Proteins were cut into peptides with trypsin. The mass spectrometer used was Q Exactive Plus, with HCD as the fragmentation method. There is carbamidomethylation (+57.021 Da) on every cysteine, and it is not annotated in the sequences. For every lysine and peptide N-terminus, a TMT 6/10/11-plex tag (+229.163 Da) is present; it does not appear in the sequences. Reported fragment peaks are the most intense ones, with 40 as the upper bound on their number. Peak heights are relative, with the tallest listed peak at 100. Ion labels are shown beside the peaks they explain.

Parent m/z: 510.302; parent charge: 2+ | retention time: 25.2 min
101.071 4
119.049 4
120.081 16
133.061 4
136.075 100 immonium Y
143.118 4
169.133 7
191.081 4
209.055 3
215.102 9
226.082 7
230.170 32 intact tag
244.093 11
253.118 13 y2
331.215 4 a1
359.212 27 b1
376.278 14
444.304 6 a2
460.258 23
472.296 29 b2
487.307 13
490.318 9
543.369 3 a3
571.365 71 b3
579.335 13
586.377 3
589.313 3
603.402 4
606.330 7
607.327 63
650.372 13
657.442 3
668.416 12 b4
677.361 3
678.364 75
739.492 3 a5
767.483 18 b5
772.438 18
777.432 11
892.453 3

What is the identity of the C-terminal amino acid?
Alanine (A).

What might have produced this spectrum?
* ELVPVYA - 95%

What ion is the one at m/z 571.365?
The ion observed at m/z 571.365 is b3. It represents the first 3 residues (ELV), charge 1+.

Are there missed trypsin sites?
No missed sites.

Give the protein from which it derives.
Hydantoinase/oxoprolinase family protein (D0Y83_08535, A0A5P6NBB1), residues 77 to 83.